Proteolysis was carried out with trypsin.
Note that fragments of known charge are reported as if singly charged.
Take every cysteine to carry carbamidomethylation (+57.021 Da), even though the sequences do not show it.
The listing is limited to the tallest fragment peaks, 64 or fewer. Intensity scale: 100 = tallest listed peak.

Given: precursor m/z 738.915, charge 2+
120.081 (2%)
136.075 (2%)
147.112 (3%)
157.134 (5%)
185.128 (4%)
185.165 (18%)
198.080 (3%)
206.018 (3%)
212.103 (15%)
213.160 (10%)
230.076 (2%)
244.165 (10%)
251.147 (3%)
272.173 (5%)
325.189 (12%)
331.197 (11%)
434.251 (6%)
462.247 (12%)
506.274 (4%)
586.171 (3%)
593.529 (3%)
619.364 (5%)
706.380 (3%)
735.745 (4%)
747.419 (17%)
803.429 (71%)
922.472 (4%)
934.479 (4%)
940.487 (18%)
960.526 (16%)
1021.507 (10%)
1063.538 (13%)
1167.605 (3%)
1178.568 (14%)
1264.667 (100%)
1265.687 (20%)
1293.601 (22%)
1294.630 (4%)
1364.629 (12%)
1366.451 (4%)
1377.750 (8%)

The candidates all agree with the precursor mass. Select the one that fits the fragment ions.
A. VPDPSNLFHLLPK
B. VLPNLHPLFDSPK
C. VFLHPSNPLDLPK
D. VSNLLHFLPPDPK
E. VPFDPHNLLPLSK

It is B, VLPNLHPLFDSPK. In terms of matched b and y ions, the counts are 3 for A, 10 for B, 3 for C, 3 for D and 2 for E.

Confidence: almost certain
Annotation: immonium F = 120.081, y1 = 147.112, a2 = 185.165, internal-PN = 212.103, b2 = 213.160, y2 = 244.165, internal-LPN = 325.189, y3 = 331.197, internal-PNLH = 462.247, y6 = 706.380, y7 = 803.429, y8-18 = 922.472, y8 = 940.487, y10 = 1167.605, y11 = 1264.667, y12 = 1377.750